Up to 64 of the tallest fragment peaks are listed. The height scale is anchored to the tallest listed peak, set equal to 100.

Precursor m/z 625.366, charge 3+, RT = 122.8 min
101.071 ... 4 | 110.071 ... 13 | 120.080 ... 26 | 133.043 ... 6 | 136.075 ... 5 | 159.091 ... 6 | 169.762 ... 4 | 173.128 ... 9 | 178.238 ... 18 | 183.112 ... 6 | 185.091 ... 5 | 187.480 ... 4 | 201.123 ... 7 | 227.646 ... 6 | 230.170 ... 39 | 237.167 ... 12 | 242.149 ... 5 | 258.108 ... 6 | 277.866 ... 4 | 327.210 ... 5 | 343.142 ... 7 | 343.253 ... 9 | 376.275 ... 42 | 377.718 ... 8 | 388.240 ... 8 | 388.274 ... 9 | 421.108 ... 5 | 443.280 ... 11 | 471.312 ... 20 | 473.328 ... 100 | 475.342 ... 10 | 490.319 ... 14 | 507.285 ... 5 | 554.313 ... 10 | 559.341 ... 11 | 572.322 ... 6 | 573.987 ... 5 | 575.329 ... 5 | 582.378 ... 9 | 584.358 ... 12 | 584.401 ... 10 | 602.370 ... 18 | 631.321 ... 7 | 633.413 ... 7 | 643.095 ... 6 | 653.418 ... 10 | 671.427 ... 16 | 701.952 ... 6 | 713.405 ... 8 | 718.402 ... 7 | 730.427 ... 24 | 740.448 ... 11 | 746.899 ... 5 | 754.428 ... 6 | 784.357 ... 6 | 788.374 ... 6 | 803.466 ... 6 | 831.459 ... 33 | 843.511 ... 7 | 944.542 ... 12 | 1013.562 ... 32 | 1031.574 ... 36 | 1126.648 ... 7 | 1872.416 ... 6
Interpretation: (+229.16)-IQLSC(+57.02)LSIQEPK(+229.16) [99%]
Theoretical neutral mass: 1873.0749 Da; Intensity explained: 63%; Backbone bonds with an ion: 11 of 11; Protein: CST complex subunit CTC1 (CTC1, A0ABI8AJV6); Taxon: Felis catus; Neutral mass: 1873.076 Da
Fragment annotation: 376.28 is y1; 473.33 is y2; 237.17 is y2^2+; 602.37 is y3; 730.43 is y4; 843.51 is y5; 343.25 is b1; 471.31 is b2; 584.40 is b3; 671.43 is b4; 831.46 is b5; 944.54 is b6; 1031.57 is b7; 584.36 is y3-H2O; 713.41 is y4-NH3; 653.42 is b4-H2O; 1013.56 is b7-H2O; 1126.65 is b8-H2O; 803.47 is a5; 173.13 is int(LS-CO); 183.11 is int(LS-H2O); 201.12 is int(LS); 242.15 is int(QL); 258.11 is int(QE); 101.07 is Q immonium; 133.04 is C(cam) immonium; 230.17 is intact tag

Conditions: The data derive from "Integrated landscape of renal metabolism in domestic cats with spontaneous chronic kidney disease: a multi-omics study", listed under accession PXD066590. Taxonomy: Felis catus. Conditions of this sample: material: kidney medulla. The proteins were cleaved with trypsin. Instrument for these spectra: Orbitrap Fusion Lumos.